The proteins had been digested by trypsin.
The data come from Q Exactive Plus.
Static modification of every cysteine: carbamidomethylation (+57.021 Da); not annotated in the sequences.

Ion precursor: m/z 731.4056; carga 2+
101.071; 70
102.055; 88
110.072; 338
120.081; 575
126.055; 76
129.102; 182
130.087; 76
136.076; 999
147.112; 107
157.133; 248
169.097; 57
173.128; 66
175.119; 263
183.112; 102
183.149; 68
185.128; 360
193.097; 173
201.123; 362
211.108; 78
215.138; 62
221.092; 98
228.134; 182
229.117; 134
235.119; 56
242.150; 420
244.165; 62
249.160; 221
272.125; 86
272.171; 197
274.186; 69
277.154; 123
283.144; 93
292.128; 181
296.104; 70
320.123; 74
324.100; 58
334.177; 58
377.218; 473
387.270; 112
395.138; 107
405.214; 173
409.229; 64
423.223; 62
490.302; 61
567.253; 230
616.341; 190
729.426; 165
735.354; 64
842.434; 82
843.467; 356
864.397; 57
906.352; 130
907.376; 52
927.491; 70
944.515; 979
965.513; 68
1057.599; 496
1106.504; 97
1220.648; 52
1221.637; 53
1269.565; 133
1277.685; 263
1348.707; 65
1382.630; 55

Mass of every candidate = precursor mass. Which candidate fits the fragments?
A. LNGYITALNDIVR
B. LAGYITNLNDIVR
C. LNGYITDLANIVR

Choose B, LAGYITNLNDIVR.

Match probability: 99%
Fragment annotation:
y1 +R	175.119
y2 +V	274.186
y3 +I	387.270
y5 +ND	616.341
y6 +L	729.426
y7 +N	843.467
y8 +T	944.515
y9 +I	1057.599
y11 +GY	1277.685
b2 +LA	185.128
b3 +G	242.150
b4 +Y	405.214
y8-NH3	927.491
a2	157.133
a4	377.218
GY-CO internal	193.097
DI-CO internal	201.123
IT internal	215.138
GY internal	221.092
NL internal	228.134
DI internal	229.117
YI-CO internal	249.160
YI internal	277.154
AGY internal	292.128
GYI internal	334.177
imm. Y	136.076